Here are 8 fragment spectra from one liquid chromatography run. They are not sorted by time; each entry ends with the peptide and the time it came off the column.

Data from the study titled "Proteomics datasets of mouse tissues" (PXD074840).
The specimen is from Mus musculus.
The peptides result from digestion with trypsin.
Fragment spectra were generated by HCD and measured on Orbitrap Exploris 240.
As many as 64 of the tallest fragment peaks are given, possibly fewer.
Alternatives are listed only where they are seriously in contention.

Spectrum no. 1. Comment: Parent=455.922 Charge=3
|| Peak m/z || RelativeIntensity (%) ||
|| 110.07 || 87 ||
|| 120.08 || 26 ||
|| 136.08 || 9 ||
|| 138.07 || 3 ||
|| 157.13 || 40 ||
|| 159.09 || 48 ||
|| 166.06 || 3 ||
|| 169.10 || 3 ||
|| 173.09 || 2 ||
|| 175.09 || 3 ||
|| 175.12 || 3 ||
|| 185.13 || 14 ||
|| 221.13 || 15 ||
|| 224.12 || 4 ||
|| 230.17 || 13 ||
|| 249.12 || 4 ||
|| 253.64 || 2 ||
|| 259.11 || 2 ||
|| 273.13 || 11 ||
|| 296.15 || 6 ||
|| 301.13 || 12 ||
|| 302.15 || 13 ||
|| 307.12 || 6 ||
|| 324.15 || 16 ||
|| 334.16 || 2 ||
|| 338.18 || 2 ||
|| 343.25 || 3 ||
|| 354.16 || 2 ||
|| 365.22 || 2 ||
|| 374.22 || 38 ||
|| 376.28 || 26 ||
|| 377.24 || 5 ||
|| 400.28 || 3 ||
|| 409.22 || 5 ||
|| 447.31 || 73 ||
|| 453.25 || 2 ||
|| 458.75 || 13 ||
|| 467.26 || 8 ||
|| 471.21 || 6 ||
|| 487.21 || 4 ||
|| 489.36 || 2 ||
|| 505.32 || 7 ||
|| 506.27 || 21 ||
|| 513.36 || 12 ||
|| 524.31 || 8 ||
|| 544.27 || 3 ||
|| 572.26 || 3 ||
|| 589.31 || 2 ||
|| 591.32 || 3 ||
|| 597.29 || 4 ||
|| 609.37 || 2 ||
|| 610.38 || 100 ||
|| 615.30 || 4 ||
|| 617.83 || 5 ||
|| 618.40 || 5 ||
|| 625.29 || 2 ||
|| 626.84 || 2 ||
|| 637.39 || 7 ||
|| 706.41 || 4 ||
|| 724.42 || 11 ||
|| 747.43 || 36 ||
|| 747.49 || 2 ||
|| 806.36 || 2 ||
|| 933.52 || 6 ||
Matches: {"LATFWHYAK(tmt)": 0.99}
Assignments: H immonium (110.07), F immonium (120.08), Y immonium (136.08), a2 (157.13), W immonium (159.09), internal AT (173.09), b2 (185.13), internal TF-CO (221.13), cleaved tag (230.17), internal TF (249.12), internal HY-CO (273.13), internal WH-CO (296.15), internal HY (301.13), internal WH (324.15), internal FW (334.16), y4++ (374.22), y1 (376.28), y2 (447.31), y5-NH3++ (458.75), y5++ (467.26), internal FWH (471.21), internal WHY (487.21), internal TFWH (572.26), y7++ (591.32), y3 (610.38), y8-H2O++ (617.83), y8++ (626.84), y4 (747.43), y5 (933.52)
Elution time: 46.4 minutes

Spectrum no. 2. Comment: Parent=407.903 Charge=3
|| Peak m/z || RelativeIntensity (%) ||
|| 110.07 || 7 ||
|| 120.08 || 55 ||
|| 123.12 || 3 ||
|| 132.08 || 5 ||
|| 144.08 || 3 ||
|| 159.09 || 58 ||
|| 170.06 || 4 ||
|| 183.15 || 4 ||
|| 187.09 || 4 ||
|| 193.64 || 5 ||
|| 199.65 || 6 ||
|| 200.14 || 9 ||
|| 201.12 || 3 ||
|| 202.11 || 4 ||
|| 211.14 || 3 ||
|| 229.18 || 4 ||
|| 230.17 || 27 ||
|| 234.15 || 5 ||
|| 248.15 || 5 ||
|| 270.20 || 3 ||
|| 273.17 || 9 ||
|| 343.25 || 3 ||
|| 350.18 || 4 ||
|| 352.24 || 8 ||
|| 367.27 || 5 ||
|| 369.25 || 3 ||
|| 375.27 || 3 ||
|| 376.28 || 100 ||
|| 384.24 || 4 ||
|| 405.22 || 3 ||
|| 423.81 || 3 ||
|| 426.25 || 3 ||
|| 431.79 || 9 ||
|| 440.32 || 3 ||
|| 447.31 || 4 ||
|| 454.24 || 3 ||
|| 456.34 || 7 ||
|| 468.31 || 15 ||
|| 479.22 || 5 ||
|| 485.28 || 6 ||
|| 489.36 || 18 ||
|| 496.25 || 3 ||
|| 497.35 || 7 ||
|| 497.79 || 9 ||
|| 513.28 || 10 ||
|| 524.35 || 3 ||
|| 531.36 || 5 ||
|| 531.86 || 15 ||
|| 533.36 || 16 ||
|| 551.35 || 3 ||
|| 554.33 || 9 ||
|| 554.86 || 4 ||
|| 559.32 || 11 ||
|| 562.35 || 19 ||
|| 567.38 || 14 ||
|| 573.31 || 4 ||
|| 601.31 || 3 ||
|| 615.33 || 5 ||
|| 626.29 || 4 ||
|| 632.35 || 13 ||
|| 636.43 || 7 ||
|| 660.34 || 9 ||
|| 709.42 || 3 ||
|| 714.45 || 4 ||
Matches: {"NLREFWK(tmt)": 0.99}
Assignments: F immonium (120.08), W immonium (159.09), a2 (200.14), cleaved tag (230.17), y2-NH3++ (273.17), y1 (376.28), b3 (384.24), a4 (485.28), b4-NH3 (496.25), y5++ (497.79), b4 (513.28), y6++ (554.33), y2 (562.35), a5 (632.35), b5 (660.34), y3 (709.42)
Elution time: 43.3 minutes

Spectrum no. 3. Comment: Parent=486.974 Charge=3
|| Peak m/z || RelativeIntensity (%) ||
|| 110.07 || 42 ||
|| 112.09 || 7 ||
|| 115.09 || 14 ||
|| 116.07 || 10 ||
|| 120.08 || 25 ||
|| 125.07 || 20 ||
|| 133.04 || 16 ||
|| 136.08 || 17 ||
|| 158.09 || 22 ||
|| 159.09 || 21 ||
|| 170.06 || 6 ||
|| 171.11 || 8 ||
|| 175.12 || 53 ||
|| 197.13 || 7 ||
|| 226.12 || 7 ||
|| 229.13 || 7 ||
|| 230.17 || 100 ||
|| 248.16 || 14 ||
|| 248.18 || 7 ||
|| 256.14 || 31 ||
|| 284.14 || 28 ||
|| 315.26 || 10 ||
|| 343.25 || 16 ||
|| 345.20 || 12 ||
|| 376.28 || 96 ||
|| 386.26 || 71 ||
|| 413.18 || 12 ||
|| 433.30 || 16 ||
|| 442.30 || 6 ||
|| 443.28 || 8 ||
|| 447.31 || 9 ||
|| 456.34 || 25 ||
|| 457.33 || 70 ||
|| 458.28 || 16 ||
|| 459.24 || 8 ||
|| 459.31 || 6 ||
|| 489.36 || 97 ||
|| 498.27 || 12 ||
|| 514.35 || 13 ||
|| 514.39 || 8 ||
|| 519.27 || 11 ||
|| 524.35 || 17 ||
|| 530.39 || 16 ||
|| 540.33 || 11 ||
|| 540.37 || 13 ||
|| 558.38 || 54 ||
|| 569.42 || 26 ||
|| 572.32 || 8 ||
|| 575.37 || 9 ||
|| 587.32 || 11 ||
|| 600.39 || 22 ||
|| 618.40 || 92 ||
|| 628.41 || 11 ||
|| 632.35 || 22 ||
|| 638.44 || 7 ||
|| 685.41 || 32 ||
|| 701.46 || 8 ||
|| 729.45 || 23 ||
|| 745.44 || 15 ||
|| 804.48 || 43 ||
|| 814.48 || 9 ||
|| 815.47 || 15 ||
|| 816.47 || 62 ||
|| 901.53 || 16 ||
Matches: {"VK(tmt)TPWELK(tmt)": 0.99}
Assignments: W immonium (159.09), cleaved tag (230.17), y1 (376.28), internal PWE (413.18), b2 (457.33), y2 (489.36), a3 (530.39), b3-H2O (540.37), b3 (558.38), y3-H2O (600.39), y3 (618.40), y4 (804.48), y5 (901.53)
Elution time: 45.6 minutes

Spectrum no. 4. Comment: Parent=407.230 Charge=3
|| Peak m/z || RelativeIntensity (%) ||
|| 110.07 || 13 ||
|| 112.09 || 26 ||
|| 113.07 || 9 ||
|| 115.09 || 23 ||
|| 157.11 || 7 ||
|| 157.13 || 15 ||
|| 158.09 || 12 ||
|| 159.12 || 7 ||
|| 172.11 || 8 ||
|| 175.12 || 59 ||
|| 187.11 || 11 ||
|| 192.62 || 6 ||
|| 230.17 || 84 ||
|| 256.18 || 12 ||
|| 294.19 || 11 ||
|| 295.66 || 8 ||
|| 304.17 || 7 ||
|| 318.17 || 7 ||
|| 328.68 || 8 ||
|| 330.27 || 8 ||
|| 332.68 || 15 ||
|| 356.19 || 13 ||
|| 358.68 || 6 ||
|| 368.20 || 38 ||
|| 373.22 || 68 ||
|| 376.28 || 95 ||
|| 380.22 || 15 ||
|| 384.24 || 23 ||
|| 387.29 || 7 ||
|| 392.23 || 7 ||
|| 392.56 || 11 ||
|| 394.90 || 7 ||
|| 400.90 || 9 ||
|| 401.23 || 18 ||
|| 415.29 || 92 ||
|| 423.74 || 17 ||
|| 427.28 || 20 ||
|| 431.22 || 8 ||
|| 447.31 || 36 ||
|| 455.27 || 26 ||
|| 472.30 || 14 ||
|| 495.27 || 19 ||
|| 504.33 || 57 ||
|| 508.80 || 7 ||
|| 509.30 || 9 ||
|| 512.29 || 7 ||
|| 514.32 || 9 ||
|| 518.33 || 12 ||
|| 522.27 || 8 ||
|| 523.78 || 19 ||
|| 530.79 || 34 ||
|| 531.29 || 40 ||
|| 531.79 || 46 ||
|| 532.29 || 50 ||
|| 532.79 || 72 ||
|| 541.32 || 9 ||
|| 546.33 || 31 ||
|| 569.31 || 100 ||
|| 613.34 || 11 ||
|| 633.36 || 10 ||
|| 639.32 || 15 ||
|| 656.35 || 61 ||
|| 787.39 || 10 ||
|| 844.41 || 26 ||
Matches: {"RVQANM(ox)GAK(tmt)": 0.99}
Assignments: R-NH3 immonium (112.09), b3++ (192.62), cleaved tag (230.17), b2 (256.18), b6++ (358.68), y1 (376.28), b3 (384.24), a4 (427.28), y2 (447.31), b4 (455.27), y3 (504.33), y8-NH3++ (523.78), y8++ (532.29), a5 (541.32), b5 (569.31), y4-H2O (633.36), b8 (844.41)
Elution time: 10.1 minutes

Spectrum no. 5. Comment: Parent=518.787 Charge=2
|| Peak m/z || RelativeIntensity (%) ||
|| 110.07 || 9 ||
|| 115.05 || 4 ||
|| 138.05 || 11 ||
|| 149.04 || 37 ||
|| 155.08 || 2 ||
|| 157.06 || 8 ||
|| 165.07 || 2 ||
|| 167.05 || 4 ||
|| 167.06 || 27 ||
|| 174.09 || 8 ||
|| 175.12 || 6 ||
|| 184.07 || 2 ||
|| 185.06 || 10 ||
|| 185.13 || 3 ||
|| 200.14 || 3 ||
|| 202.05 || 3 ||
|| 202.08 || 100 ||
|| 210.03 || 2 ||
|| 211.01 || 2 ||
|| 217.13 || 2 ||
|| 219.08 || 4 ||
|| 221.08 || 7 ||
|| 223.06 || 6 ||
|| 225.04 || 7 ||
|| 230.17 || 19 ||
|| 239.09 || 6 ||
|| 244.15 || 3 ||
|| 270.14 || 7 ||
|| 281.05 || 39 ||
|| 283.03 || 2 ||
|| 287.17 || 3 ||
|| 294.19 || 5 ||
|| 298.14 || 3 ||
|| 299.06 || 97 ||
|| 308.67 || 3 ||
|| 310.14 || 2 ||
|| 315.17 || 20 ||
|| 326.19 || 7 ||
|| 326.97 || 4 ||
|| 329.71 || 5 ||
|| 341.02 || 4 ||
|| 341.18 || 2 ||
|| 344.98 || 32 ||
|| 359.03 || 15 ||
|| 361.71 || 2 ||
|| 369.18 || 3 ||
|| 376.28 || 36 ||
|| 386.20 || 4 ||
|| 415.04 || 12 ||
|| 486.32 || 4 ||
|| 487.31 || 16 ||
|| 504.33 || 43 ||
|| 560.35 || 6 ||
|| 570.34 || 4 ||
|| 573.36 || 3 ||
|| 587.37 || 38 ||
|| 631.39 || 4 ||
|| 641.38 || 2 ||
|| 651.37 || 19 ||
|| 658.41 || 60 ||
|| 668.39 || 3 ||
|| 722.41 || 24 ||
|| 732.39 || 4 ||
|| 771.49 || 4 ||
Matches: {"SNIAM(ox)QK(tmt)": 0.99}
Assignments: a2 (174.09), b2-H2O (184.07), b2-NH3 (185.06), b2 (202.08), cleaved tag (230.17), a3 (287.17), b3-NH3 (298.14), b3 (315.17), y4-CH4SO++ (329.71), y4++ (361.71), b4-NH3 (369.18), y1 (376.28), b4 (386.20), y2-H2O (486.32), y2-NH3 (487.31), y2 (504.33), y3-CH4SO (587.37), y3 (651.37), y4-CH4SO (658.41), y4 (722.41), y5-CH4SO (771.49)
Elution time: 17.0 minutes

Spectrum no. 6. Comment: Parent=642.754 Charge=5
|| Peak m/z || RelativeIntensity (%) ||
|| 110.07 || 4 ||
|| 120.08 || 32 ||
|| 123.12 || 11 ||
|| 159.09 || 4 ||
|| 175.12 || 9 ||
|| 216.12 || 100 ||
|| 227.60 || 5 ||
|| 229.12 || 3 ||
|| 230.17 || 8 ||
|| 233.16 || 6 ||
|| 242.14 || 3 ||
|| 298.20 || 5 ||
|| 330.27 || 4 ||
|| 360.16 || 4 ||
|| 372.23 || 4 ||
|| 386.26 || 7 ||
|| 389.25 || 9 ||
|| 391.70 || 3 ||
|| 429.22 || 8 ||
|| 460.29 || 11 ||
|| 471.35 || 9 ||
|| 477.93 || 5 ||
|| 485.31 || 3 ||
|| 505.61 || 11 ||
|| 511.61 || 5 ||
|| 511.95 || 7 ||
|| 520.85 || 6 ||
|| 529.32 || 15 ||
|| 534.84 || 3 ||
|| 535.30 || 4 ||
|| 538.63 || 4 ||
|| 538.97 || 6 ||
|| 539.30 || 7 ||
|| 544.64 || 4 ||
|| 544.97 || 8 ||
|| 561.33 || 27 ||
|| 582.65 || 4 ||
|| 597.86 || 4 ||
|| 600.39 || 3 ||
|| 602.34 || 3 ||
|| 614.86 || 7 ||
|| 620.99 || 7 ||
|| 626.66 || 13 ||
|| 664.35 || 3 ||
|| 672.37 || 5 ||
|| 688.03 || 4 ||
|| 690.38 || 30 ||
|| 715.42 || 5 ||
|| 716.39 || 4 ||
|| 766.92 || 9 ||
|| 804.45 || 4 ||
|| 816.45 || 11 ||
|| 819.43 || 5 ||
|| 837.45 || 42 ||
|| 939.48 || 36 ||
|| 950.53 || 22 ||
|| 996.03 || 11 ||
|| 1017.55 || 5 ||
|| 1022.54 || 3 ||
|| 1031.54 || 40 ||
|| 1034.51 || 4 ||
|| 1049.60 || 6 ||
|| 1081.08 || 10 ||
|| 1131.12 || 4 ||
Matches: {"IK(tmt)EDEDDK(tmt)TVMDLAVVLFETATLR": 0.99}
Assignments: F immonium (120.08), y1 (175.12), internal DL (229.12), cleaved tag (230.17), internal MDL (360.16), y3-NH3 (372.23), y3 (389.25), y4 (460.29), b2 (471.35), b8+++ (477.93), b9+++ (511.61), b9+++ isotope (511.95), b10+++ (544.64), y5 (561.33), b3 (600.39), internal K(tmt)ED (602.34), b12+++ (626.66), b13+++ (664.35), y6-H2O (672.37), b14+++ (688.03), y6 (690.38), b4 (715.42), b8++ (716.39), b9++ (766.92), b10++ (816.45), y7-H2O (819.43), y7 (837.45), b12++ (939.48), y8 (950.53), b13++ (996.03), b14-H2O++ (1022.54), b14++ (1031.54), y9 (1049.60), b15++ (1081.08)
Elution time: 92.8 minutes

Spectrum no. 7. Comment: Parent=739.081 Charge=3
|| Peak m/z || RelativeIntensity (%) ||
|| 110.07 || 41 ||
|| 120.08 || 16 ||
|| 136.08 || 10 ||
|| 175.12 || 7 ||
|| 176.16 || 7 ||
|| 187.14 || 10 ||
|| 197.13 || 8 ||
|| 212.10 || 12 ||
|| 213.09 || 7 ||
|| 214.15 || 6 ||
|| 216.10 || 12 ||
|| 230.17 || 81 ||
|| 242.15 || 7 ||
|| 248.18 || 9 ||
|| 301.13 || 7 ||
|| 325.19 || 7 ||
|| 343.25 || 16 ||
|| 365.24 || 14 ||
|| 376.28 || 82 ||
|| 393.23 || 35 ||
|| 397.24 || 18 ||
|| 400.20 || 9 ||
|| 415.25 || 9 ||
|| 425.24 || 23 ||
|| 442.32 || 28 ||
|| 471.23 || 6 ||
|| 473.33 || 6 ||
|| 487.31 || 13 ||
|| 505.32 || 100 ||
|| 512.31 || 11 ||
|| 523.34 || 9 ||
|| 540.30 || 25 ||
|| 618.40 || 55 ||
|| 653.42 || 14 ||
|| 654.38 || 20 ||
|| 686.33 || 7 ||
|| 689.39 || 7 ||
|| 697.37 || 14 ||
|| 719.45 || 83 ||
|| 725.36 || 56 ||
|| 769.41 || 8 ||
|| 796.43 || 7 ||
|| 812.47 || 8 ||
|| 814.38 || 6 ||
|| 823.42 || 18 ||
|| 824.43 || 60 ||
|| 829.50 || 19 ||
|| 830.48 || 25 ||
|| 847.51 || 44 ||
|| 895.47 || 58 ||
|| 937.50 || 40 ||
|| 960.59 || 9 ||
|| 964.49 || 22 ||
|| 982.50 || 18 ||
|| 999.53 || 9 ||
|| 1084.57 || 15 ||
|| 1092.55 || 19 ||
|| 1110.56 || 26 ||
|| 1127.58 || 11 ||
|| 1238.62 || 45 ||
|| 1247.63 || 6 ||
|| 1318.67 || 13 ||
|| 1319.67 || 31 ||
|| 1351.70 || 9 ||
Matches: {"QSLIYHVASQQIQTLEK(tmt)": 0.99}
Assignments: H immonium (110.07), Y immonium (136.08), internal QI-CO (214.15), b2 (216.10), cleaved tag (230.17), internal QI (242.15), internal YH (301.13), y1 (376.28), internal YHV (400.20), y5-H2O++ (415.25), b4-NH3 (425.24), internal YHVA (471.23), y2-H2O (487.31), y2 (505.32), y3 (618.40), y4 (719.45), b6-NH3 (725.36), b7-NH3 (824.43), y5-H2O (829.50), y5-NH3 (830.48), y5 (847.51), b8-NH3 (895.47), y6 (960.59), b9-NH3 (982.50), b9 (999.53), b10-NH3 (1110.56), b10 (1127.58), b11-NH3 (1238.62), b12-NH3 (1351.70)
Elution time: 64.7 minutes

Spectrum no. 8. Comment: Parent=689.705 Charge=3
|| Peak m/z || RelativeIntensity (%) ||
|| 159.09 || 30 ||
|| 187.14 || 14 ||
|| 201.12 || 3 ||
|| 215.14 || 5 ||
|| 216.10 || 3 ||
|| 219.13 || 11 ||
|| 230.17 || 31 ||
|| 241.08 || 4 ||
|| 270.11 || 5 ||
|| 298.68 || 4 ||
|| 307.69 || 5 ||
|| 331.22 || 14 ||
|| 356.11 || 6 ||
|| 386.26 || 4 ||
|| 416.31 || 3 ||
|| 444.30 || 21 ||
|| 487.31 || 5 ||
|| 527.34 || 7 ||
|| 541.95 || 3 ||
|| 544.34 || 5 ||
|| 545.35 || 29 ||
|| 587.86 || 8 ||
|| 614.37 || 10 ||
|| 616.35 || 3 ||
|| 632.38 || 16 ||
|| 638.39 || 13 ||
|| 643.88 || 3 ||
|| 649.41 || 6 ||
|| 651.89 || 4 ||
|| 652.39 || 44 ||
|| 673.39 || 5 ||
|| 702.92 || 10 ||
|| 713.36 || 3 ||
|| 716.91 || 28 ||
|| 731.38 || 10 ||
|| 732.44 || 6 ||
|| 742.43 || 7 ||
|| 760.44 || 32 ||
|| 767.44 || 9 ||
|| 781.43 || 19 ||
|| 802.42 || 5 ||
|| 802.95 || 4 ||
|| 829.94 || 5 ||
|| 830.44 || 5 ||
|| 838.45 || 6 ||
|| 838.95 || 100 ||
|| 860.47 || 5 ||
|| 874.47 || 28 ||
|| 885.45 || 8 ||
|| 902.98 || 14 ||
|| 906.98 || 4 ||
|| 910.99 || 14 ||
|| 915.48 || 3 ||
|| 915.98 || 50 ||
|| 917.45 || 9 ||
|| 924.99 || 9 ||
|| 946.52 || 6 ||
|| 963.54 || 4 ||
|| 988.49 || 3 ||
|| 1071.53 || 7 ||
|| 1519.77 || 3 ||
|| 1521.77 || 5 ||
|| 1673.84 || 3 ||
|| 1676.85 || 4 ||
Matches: {"(tmt)-TITSQWK(tmt)EEDATLS": 0.99}
Assignments: W immonium (159.09), internal IT-CO (187.14), y2-H2O (201.12), internal IT (215.14), internal SQ (216.10), y2 (219.13), cleaved tag (230.17), b1 (331.22), a2 (416.31), b2 (444.30), internal K(tmt)E (487.31), b3-H2O (527.34), internal WK(tmt) (544.34), b3 (545.35), b4-H2O (614.37), internal K(tmt)EE (616.35), b4 (632.38), b7-NH3++ (643.88), b7++ (652.39), internal WK(tmt)E (673.39), b8++ (716.91), internal K(tmt)EED (731.38), a5 (732.44), b5-H2O (742.43), b5 (760.44), b9++ (781.43), internal WK(tmt)EE (802.42), b10-H2O++ (829.94), b10-NH3++ (830.44), b10++ (838.95), b11++ (874.47), b12-H2O++ (915.98), b12++ (924.99), b6 (946.52)
Elution time: 49.0 minutes